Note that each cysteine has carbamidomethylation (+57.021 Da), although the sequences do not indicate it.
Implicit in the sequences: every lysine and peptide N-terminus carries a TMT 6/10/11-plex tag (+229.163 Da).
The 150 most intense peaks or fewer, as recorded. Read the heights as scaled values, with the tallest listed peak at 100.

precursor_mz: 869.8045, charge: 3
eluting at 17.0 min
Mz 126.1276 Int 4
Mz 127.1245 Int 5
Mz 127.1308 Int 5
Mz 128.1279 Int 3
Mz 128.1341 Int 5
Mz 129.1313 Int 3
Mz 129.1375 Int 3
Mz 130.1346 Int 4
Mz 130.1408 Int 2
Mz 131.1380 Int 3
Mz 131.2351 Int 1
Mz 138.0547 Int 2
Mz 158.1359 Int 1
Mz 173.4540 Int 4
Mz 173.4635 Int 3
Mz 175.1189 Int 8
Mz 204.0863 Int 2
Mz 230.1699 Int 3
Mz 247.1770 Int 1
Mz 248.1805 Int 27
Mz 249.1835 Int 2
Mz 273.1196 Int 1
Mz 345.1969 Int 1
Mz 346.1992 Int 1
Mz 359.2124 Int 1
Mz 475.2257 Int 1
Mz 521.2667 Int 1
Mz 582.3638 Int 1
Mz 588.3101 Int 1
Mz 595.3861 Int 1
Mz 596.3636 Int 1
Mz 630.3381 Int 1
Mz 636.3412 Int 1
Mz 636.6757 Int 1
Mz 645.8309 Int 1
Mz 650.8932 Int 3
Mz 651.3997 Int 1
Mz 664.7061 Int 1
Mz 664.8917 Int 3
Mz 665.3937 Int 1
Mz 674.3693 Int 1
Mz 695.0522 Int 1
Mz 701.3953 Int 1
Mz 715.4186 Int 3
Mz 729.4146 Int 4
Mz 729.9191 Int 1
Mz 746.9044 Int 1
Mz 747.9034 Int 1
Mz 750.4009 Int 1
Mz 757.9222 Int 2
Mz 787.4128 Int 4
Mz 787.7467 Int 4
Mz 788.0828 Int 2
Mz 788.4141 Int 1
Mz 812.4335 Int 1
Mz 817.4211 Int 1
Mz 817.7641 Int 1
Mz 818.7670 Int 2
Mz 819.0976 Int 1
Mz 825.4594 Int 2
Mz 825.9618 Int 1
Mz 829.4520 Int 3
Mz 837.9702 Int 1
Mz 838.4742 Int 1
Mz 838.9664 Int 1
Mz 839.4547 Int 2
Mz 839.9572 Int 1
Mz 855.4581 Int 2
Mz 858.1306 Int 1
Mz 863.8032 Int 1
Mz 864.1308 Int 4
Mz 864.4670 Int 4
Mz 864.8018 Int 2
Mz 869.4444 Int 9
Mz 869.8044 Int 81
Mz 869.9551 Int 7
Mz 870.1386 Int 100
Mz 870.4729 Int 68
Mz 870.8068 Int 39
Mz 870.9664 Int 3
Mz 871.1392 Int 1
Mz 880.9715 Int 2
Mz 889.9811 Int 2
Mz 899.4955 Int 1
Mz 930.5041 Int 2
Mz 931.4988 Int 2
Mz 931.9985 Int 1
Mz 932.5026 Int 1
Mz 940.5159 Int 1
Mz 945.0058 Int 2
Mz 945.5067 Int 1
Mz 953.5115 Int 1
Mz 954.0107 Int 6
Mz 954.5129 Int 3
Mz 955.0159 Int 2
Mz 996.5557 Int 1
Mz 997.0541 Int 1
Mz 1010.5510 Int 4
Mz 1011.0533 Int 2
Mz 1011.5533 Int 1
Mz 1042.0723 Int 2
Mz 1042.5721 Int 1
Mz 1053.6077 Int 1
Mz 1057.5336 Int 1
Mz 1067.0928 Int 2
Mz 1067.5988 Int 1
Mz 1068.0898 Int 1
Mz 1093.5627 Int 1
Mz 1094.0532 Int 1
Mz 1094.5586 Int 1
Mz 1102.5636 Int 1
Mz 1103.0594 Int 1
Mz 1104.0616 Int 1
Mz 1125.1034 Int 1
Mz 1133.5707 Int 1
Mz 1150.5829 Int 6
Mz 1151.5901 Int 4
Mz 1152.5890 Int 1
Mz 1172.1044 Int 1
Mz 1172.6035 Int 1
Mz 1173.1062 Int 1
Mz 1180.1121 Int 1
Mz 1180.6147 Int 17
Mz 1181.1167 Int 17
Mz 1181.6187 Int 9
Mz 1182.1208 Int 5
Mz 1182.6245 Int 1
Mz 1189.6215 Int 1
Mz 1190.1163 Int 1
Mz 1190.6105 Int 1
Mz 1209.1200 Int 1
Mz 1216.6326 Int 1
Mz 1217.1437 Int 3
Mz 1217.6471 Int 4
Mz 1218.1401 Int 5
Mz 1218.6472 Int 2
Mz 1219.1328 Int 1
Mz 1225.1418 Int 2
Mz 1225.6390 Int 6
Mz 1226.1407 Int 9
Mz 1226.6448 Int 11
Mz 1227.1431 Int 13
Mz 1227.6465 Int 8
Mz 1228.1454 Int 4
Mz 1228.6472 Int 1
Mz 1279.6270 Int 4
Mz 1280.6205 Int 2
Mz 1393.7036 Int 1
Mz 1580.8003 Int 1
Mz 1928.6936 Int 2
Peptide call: TKESISSHEGYTQIIANDR
Confidence: probable
PTMs: only the fixed ones
Chemical formula: C106[13C]8H185N29[15N]2O38
Calculated mass: 2606.3706 Da
Precursor mass error: +8.1 ppm
Intensity explained: 64%
Backbone bonds with an ion: 10 of 18
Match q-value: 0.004
From protein: Protein Flattop (CFAP126, Q5VTH2)
Residues the ladder does not order: T1-S7, A16-D18
Assigned peaks: 175.1189 y1, 475.2257 y4, 588.3101 y5, 701.3953 y6, 829.4520 y7, 930.5041 y8, 1093.5627 y9, 1150.5829 y10, 1279.6270 y11, 596.3636 b7++, 664.8917 b8++, 729.4146 b9++, 757.9222 b10++, 839.4547 b11++, 889.9811 b12++, 954.0107 b13++, 1010.5510 b14++, 1067.0928 b15++, 1217.1437 b18++, 273.1196 y2-NH3, 812.4335 y7-NH3, 1133.5707 y10-NH3, 880.9715 b12-H2O++, 945.0058 b13-H2O++, 863.8032 p-H2O+++, 864.1308 p-NH3+++, 869.8044 p+++, 230.1699 cleaved tag, 126.1276 reporter ion, 127.1245 reporter ion, 127.1308 reporter ion, 128.1279 reporter ion, 128.1341 reporter ion, 129.1313 reporter ion, 129.1375 reporter ion, 130.1346 reporter ion, 130.1408 reporter ion, 131.1380 reporter ion, 665.3937 b8++ 13C, 729.9191 b9++ 13C, 839.9572 b11++ 13C, 864.4670 p-NH3+++ 13C, 864.8018 p-NH3+++ 13C2, 870.1386 p+++ 13C, 870.4729 p+++ 13C2, 870.8068 p+++ 13C3, 945.5067 b13-H2O++ 13C, 954.5129 b13++ 13C, 955.0159 b13++ 13C2, 1011.0533 b14++ 13C, 1011.5533 b14++ 13C2, 1067.5988 b15++ 13C, 1094.5586 y9 13C, 1151.5901 y10 13C, 1152.5890 y10 13C2, 1217.6471 b18++ 13C, 1218.1401 b18++ 13C2, 1218.6472 b18++ 13C3, 1280.6205 y11 13C

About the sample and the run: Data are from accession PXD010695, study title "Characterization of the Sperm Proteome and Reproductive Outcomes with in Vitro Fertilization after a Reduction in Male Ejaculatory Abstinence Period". The sample comes from Homo sapiens. Sample details: material: sperm from semen; clinical group: normal. Digestion of the proteins employed trypsin. The mass spectrometer used was Orbitrap Fusion, with HCD as the fragmentation method.